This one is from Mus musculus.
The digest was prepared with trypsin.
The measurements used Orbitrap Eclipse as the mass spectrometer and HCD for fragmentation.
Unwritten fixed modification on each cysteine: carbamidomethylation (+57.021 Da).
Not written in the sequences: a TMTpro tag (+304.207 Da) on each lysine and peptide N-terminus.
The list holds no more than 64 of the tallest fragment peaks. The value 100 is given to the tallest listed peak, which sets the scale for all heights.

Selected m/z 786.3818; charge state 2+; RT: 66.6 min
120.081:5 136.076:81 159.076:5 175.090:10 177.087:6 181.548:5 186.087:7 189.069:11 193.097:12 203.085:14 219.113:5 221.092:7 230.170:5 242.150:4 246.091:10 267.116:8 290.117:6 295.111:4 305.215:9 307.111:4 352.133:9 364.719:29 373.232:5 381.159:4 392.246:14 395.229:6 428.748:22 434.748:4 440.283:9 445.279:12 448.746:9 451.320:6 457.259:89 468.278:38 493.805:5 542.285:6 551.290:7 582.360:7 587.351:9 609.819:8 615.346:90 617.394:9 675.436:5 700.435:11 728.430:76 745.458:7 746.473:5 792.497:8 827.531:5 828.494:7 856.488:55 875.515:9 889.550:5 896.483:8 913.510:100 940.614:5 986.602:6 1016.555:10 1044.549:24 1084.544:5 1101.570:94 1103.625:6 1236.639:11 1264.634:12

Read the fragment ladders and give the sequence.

Since the precursor at m/z 786.3818 has charge 2+, its neutral mass is 1570.749 Da.

For the b series, read from the N-terminus and start from a proton (1.007):
b1 468.278: +467.271 = Y with the terminal +304.21
b2 615.346: +147.068 = F
b3 728.430: +113.084 = L/I
b4 856.488: +128.058 = Q
b5 913.510: +57.022 = G
b6 1044.549: +131.039 = M
b7 1101.570: +57.021 = G
b8 1264.634: +163.064 = Y
Step from the last b ion to MH+ less water: 289.11 = a gap that this step does not resolve

Combined: YFLQGMGY<gap 289.11>. These steps give only the mass of each gap. L is written for L/I.

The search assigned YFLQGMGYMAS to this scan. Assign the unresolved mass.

- MAS: calculated 289.110, observed 289.11
Its calculated mass is 1570.748 Da, and the precursor gives 1570.749.

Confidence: 0.99
Fragment annotation: 120.081 is F immonium | 136.076 is Y immonium | 159.076 is y2-H2O | 175.090 is int(MA-CO) | 177.087 is y2 | 186.087 is int(QG) | 189.069 is int(GM) | 193.097 is int(GY-CO) | 203.085 is int(MA) | 221.092 is int(GY) | 242.150 is int(LQ) | 246.091 is int(GMG) | 267.116 is int(YM-CO) | 290.117 is y3-H2O | 295.111 is int(YM) | 305.215 is tag ion | 352.133 is int(MGY) | 440.283 is a1 | 468.278 is b1 | 587.351 is a2 | 615.346 is b2 | 700.435 is a3 | 728.430 is b3 | 828.494 is a4 | 856.488 is b4 | 896.483 is b5-NH3 | 913.510 is b5 | 1016.555 is a6 | 1044.549 is b6 | 1084.544 is b7-NH3 | 1101.570 is b7 | 1236.639 is a8 | 1264.634 is b8